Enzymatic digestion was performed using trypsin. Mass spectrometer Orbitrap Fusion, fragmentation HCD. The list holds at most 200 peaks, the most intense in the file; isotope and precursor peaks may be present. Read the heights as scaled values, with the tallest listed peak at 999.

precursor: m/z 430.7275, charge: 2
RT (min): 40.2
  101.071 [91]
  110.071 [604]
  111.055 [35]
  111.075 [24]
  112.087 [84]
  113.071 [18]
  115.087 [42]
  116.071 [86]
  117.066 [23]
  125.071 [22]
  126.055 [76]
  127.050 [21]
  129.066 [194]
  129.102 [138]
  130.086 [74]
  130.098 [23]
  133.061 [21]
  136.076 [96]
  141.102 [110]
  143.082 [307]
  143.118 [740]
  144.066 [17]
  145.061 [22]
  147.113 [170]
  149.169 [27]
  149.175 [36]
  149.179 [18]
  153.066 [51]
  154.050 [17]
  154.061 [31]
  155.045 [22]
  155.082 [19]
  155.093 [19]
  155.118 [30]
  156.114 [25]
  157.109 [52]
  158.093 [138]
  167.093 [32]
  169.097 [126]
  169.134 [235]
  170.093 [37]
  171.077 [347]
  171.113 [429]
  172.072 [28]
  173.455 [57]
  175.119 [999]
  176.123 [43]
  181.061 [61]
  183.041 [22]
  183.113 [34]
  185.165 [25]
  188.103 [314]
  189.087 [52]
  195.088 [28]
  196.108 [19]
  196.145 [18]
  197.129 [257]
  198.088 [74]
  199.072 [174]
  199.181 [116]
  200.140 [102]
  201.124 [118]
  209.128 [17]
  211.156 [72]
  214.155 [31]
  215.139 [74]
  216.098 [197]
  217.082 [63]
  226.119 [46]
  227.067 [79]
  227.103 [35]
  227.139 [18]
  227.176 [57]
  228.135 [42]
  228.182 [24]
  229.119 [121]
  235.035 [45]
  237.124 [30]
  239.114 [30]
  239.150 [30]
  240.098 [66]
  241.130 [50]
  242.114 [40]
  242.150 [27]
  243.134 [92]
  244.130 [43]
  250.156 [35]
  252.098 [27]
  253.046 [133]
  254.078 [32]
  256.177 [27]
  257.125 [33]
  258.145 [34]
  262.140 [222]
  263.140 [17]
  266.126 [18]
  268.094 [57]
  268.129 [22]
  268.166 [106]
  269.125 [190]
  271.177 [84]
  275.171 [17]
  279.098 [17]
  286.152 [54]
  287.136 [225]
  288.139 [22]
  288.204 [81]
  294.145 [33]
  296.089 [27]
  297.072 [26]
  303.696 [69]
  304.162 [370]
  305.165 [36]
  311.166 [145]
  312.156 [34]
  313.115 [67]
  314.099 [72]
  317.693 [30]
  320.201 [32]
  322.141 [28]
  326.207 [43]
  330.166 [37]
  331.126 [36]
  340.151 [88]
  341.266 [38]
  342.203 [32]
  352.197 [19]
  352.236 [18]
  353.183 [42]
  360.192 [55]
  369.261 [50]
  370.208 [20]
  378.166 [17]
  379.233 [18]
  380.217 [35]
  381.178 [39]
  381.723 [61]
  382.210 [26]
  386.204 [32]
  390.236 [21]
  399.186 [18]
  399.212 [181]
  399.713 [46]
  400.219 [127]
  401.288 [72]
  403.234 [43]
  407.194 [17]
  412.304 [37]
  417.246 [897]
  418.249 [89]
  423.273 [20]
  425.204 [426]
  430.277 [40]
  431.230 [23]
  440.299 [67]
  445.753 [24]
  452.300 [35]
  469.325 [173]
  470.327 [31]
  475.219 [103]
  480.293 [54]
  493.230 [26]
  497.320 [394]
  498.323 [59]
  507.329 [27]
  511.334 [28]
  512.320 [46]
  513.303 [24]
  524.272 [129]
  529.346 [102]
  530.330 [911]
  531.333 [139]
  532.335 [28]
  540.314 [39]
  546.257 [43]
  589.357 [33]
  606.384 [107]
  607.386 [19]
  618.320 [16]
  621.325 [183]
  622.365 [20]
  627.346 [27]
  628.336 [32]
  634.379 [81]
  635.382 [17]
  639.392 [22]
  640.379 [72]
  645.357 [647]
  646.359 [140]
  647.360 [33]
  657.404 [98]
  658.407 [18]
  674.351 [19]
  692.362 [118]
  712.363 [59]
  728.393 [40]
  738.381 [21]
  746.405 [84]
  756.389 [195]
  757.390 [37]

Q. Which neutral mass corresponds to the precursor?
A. Applying (m/z − 1.00728) × 2 yields 859.440 Da.

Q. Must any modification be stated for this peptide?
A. No reportable modification.

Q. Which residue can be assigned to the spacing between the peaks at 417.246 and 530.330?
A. Taking the difference yields 113.084, in agreement with leucine or isoleucine (L/I), residue mass 113.084.

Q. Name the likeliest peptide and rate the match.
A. NTDIIER, 0.99

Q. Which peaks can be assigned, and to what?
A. 112.087 R-NH3 immonium, 157.109 y1-H2O, 158.093 y1-NH3, 175.119 y1, 176.123 y1 13C, 188.103 a2, 198.088 b2-H2O, 199.072 b2-NH3, 216.098 b2, 286.152 y2-H2O, 287.136 y2-NH3, 288.139 y2-NH3 13C, 304.162 y2, 305.165 y2 13C, 312.156 TDI-H2O internal, 313.115 b3-H2O, 314.099 b3-NH3, 330.166 TDI internal, 331.126 b3, 342.203 DII internal, 417.246 y3, 418.249 y3 13C, 512.320 y4-H2O, 513.303 y4-NH3, 530.330 y4, 531.333 y4 13C, 532.335 y4 13C2, 627.346 y5-H2O, 628.336 y5-NH3, 645.357 y5, 646.359 y5 13C, 647.360 y5 13C2, 728.393 y6-H2O, 746.405 y6